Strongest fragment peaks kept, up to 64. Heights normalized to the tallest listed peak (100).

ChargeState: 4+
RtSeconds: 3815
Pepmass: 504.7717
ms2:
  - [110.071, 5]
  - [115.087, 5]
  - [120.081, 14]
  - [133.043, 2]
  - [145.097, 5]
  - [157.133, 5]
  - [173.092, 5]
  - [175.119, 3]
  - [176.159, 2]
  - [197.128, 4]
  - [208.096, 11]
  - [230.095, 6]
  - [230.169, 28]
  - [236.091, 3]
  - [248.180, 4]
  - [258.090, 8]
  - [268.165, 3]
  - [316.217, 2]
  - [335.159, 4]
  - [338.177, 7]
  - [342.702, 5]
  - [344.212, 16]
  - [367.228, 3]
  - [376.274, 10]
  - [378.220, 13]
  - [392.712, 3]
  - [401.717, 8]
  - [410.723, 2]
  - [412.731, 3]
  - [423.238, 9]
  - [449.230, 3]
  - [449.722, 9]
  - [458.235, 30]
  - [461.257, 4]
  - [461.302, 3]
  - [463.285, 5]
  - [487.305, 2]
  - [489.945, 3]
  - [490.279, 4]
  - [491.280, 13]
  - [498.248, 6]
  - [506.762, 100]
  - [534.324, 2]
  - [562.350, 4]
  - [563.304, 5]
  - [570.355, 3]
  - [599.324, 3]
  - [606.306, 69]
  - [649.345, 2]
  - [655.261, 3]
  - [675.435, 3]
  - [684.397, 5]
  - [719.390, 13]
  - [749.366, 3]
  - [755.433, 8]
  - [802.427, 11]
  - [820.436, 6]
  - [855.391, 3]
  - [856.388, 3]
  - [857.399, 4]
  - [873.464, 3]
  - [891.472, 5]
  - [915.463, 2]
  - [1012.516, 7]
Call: (+229.16)-NFDLTAIPC(+57.02)ANH(+57.02)K(+229.16) (prob. 0.90)
Modified residues: a TMT 6/10/11-plex tag on the N-terminus, carbamidomethylation on C9, carbamidomethylation on H12 and a TMT 6/10/11-plex tag on K13 | Chemical formula: C83[13C]8H144N22[15N]2O25S | Precursor error: -4.3 ppm | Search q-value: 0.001 | Species: Mus musculus | Neutral mass: 2015.058 Da | Order taken from the database: none
Peaks accounted for:
mz,ion
376.274,y1 +K(+229.16)
570.355,y2 +H(+57.02)
684.397,y3 +N
342.702,y3(2+)
755.433,y4 +A
378.220,y4(2+)
915.463,y5 +C(+57.02)
458.235,y5(2+)
1012.516,y6 +P
506.762,y6(2+)
338.177,y6(3+)
563.304,y7(2+) +I
649.345,y9(2+) +TA
344.212,b1 +(+229.16)-N
491.280,b2 +F
606.306,b3 +D
719.390,b4 +L
820.436,b5 +T
891.472,b6 +A
449.722,y5-17(2+)
498.248,y6-17(2+)
802.427,b5-18
873.464,b6-18
316.217,a1
463.285,a2
145.097,internal-TA-28
173.092,internal-TA
230.095,internal-PC(+57.02)-28
258.090,internal-PC(+57.02)
110.071,Imm-H
120.081,Imm-F
133.043,Imm-C(cam)
230.169,whole tag

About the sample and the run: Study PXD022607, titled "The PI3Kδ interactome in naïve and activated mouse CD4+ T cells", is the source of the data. In terms of species, the sample is from Mus musculus. Sample conditions: material: CD4+ T cell blasts; extract: streptavidin affinity purification; mixed: p110δ-AviTag vs control pull-down, unstimulated vs TCR-stimulated. Enzyme used for proteolysis: trypsin. These are HCD spectra acquired on Q Exactive Plus.